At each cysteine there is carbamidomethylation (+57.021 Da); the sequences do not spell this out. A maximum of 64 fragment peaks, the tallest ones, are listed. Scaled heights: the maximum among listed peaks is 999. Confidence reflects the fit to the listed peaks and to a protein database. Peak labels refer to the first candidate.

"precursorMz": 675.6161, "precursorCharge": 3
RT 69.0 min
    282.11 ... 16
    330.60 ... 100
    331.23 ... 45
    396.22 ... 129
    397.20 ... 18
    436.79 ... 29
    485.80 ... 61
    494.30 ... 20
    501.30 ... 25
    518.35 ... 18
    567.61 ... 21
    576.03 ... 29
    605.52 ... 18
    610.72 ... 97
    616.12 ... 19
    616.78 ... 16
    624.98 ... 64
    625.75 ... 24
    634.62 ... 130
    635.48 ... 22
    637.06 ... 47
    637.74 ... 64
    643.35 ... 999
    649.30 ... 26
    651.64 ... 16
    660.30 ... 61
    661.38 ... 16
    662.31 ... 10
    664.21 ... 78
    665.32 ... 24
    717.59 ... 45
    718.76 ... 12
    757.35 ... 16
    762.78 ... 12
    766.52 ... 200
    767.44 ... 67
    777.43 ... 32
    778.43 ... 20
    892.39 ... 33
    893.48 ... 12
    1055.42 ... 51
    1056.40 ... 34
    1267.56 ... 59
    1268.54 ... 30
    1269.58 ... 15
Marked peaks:
y3 +YYR	501.30
y4 +Y	664.21
y5 +L	777.43
y6 +D	892.39
y7 +Y	1055.42
y9 +PD	1267.56
y9^2	634.62
y11^2 +PS[Phospho]	766.52
b7^2	485.80
b9^2 +YD	624.98
b3-98	396.22
b5-98	660.30
b5-98^2	330.60
b6-98	757.35
b7-98^2	436.79
b9-98^2	576.03
prec-98^3	643.35
b3-98 isotope	397.20
b5-98 isotope	661.38
y4 isotope	665.32
y5 isotope	778.43
y6 isotope	893.48
y7 isotope	1056.40
y9 isotope	1268.54
Peptide call: RRT[Phospho]PS[Phospho]PDYDLYYYR, 99%
Mods: phosphorylation on T3 and phosphorylation on S5
Molecular formula: C85H123N23O31P2
Calculated mass: 2023.8231 Da
Error: +1.7 ppm
Explained intensity: 78%
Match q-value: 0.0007
Protein's organism: Mus musculus
Residues the ladder does not order: R1-T3, P4-S5, P6-D7, Y12-R14

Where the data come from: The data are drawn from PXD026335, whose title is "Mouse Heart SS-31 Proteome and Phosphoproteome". Species sampled: Mus musculus. Sample conditions: material: heart; extract: phosphopeptide enrichment (Fe-IMAC); method: LTQ Orbitrap Velos, CID ion trap MS/MS. Protein digestion was performed with trypsin. Spectra were acquired by CID fragmentation. The fragment scans are low resolution (about ±0.5 m/z).